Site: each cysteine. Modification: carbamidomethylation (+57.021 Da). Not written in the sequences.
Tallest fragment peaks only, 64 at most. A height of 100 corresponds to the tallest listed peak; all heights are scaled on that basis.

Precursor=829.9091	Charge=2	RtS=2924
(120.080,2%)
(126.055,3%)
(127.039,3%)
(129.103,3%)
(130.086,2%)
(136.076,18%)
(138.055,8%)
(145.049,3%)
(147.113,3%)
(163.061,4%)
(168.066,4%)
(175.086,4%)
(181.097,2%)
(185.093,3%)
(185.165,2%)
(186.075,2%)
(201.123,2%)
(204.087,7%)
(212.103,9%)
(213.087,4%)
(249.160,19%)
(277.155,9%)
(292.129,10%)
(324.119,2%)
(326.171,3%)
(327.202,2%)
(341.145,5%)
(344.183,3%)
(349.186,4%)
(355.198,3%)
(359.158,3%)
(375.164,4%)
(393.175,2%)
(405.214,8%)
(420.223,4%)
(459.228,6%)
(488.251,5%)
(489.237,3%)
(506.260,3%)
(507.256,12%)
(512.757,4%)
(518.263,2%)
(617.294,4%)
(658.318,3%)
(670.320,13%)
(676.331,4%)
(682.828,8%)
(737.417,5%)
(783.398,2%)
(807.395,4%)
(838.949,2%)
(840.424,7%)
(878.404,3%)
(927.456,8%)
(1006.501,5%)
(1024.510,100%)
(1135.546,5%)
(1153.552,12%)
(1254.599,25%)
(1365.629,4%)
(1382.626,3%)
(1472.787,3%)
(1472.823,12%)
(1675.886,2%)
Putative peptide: LYQTEPSGIYSAW(ox)K, probable, 90%
Modified residues: oxidation on W13; Molecular formula: C77H111N17O24; Calculated monoisotopic mass: 1657.7988 Da; Error: +2.9 ppm; Bond coverage: 12 of 13; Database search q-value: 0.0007; Source protein: Proteasome component PRE6 (SMACR_02203, A0A8S8ZSW6); Location: 96-109; Taxon: Sordaria macrospora; Stretches of unproven order: L1-Y2
Peak assignments: y(9) = 1024.51, y(11) = 1254.60, a(2) = 249.16, Y immonium = 136.08, y(5) = 670.32, y(10) = 1153.55, y(4) = 507.26, int YQ = 292.13, b(2) = 277.16, y(12)-H2O^2 = 682.83, b(3) = 405.21, y(8) = 927.46, y(7) = 840.42, int QTE-H2O = 341.15, y(9)-H2O = 1006.50, b(4)-H2O = 488.25, y(12)-NH3 = 1365.63, y(2) = 349.19, b(5)-H2O = 617.29, y(3) = 420.22, int YQT-H2O = 375.16, y(9)^2 = 512.76, int QTE = 359.16, b(4)-NH3 = 489.24, b(4) = 506.26, y(1) = 147.11, int PSGI = 355.20, y(1)-H2O = 129.10, int PS = 185.09, int PSGIY = 518.26, y(6) = 783.40, y(1)-NH3 = 130.09, int YQT = 393.18

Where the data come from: The sample was sourced from Sordaria macrospora. The sample: strain: R19027 (wild type); genotype: wild type; genome: PRJNA391581; material: mycelium; time: 7 days; medium: BMM liquid medium; method: trypsin digestion, pH 8. The proteins underwent trypsin digestion.